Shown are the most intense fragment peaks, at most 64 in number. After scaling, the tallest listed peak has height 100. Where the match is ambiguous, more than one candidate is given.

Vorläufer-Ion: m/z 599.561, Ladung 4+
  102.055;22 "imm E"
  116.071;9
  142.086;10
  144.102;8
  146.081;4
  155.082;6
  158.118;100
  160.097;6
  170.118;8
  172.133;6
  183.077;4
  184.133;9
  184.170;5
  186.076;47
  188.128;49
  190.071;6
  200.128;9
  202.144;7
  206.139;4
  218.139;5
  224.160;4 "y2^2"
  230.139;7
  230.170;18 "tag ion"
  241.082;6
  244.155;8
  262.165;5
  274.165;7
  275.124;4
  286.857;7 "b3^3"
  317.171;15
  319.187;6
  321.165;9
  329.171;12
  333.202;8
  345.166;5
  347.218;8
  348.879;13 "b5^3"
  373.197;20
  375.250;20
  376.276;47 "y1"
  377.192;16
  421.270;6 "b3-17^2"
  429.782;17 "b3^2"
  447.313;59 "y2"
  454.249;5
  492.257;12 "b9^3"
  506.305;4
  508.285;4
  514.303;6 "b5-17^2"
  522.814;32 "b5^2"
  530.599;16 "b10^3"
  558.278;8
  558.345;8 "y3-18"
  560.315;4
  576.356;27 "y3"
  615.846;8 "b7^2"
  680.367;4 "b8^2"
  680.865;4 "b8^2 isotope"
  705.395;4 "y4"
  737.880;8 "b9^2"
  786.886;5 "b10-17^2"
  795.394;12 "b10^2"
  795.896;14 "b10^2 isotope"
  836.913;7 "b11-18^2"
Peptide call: (+229.16)-RK(+229.16)DADGEEDDTEEAK(+229.16)
Conf.: near certain, 99%
Chemical formula: C90[13C]12H166N23[15N]3O39
Calculated mass: 2394.2119 Da
Intensity explained: 43%
Bond coverage: 10 of 14
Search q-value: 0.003
Protein: RNA helicase aquarius (Aqr, Q8CFQ3)
Residues: 761-775
Organism: Mus musculus
Neutral mass: 2394.215 Da

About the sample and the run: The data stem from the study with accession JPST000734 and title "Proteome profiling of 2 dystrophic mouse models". The sample was taken from Mus musculus. Sample conditions: strain: C57BL/6 background; material: tibialis anterior muscle; health: mixed: healthy and Duchenne muscular dystrophy models; time: 16 weeks of age; multiplexed genotypes: wild type, mdx, mdx52 (3 mice each); fraction: IEF fraction 25. The protease here was trypsin. MS/MS on Q Exactive, fragmentation by HCD.